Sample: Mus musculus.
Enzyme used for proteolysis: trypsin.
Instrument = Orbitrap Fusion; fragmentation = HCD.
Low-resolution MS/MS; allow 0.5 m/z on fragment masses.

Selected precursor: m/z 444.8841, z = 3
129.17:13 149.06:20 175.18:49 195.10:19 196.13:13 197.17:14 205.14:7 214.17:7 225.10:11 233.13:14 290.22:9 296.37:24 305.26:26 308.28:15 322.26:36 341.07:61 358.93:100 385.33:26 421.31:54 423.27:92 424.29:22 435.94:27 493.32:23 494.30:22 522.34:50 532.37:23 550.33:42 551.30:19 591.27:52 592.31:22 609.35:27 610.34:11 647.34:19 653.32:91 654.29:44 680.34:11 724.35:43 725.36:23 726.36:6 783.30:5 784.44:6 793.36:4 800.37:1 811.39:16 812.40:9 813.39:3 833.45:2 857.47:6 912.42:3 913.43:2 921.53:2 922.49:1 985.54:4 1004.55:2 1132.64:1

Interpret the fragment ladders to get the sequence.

At charge 3+, a precursor m/z of 444.8841 gives a neutral mass of 1331.630 Da.

y ladder, starting at 19.018 for water plus a proton, read from the C-terminus:
y1 175.18: +156.16 = R
y2 322.26: +147.08 = F
y3 421.31: +99.05 = V
y4 550.33: +129.02 = E
y5 653.32: +102.99 = C
y6 724.35: +71.03 = A
y7 811.39: +87.04 = S
From the final y ion to the whole peptide (MH+): 521.25 = an open gap

b ions, from the N-terminus, starting at a proton (1.007):
b2 195.10: +194.09 = a gap (could be G + H, or P + P, in either order)
b3 308.28: +113.18 = L/I
b4 423.27: +114.99 = D
b5 522.34: +99.07 = V
b6 609.35: +87.01 = S
b7 680.34: +70.99 = A
b8 783.30: +102.96 = C
b9 912.42: +129.12 = E
Whole peptide (MH+, less water) minus the last b ion: 402.21 = an open gap

Result: [gap 194.09]LDVSACEVFR, incomplete where a mass is shown. L is written for L/I.

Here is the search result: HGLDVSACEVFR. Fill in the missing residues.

HG weighs 194.080, for the gap of 194.09.
The peptide's calculated mass is 1331.629 Da.

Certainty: confident
Explained peaks: 423.27 (b4) | 653.32 (y5) | 341.07 (b7(2+)) | 421.31 (y3) | 522.34 (b5) | 175.18 (y1) | 654.29 (y5 iso1) | 724.35 (y6) | 550.33 (y4) | 322.26 (y2) | 609.35 (b6) | 305.26 (b6(2+) or y2-17) | 296.37 (b6-18(2+)) | 725.36 (y6 iso1) | 532.37 (y4-18) | 424.29 (b4 iso1) | 551.30 (y4 iso1) | 195.10 (b2) | 811.39 (y7) | 308.28 (b3) | 680.34 (b7) | 610.34 (b6 iso1) | 812.40 (y7 iso1) | 290.22 (b3-18) | 783.30 (b8) | 793.36 (y7-18) | 912.42 (b9) | 913.43 (b9 iso1)